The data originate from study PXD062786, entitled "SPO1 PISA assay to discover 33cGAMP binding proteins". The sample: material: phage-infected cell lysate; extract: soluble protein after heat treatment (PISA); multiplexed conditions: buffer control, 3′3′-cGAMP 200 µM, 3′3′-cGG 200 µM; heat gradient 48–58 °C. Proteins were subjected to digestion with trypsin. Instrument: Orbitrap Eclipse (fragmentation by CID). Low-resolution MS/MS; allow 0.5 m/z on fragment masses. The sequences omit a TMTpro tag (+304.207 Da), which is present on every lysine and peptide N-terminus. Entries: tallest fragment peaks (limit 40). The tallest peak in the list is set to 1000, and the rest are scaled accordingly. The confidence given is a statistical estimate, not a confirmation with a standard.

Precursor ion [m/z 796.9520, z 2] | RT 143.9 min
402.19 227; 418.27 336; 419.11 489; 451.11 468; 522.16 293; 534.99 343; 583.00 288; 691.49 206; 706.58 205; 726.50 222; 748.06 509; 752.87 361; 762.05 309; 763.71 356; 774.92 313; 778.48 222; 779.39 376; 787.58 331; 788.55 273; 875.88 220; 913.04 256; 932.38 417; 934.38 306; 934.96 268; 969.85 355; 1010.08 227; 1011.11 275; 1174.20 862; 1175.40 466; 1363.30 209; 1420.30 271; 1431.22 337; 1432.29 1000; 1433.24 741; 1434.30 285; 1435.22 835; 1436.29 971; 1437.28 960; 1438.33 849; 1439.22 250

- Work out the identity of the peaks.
  y3 at 419.11, b2 at 534.99, b4 at 762.05, b6 at 932.38, precursor-H2O(2+) at 787.58

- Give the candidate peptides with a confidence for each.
  1. TEINGIIEPFR | 98%

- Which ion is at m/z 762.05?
  The signal at m/z 762.05 is annotated b4: the first 4 residues (TEIN), charge 1+.